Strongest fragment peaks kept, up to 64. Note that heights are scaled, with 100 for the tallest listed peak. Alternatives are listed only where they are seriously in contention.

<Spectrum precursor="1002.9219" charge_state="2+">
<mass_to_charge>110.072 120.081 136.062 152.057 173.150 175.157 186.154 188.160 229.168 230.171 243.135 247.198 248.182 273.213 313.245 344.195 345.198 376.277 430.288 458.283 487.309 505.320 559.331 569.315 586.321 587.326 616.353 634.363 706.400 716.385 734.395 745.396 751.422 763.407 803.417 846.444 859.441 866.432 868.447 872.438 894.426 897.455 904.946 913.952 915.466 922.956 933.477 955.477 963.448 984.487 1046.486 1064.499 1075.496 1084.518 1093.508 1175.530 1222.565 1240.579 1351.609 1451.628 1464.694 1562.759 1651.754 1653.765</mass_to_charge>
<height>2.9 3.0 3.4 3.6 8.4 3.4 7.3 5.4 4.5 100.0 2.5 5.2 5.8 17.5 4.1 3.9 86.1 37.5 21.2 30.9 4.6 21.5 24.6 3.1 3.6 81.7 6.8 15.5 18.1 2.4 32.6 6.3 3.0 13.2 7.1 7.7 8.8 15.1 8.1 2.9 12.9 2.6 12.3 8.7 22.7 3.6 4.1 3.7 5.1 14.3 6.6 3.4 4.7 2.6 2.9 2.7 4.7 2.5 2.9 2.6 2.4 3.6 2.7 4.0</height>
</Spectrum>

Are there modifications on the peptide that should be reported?
Yes, it carries a TMT 6/10/11-plex tag on the N-terminus, carbamidomethylation on C5, phosphorylation on S6, phosphorylation on T7 and a TMT 6/10/11-plex tag on K11.

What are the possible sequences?
[TMT6plex]-DLEFC[Carbamidomethyl]S[Phospho]T[Phospho]EEEK[TMT6plex]
How sure: 99%
Could also be: none found

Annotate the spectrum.
120.081: immonium F | 230.171: intact tag | 243.135: int LE | 345.198: b1 | 376.277: y1 | 430.288: a2 | 458.283: b2 | 487.309: y2-H2O | 505.320: y2 | 559.331: a3 | 569.315: b3-H2O | 587.326: b3 | 616.353: y3-H2O | 634.363: y3 | 706.400: a4 | 716.385: b4-H2O | 734.395: b4 | 745.396: y4-H2O | 763.407: y4 | 846.444: y5-H3PO4 | 866.432: a5 | 894.426: b5 | 963.448: b6-H3PO4

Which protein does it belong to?
La-related protein 7 (Larp7, Q05CL8), residues 329 to 339.

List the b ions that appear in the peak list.
b1, b2, b3, b4 and b5.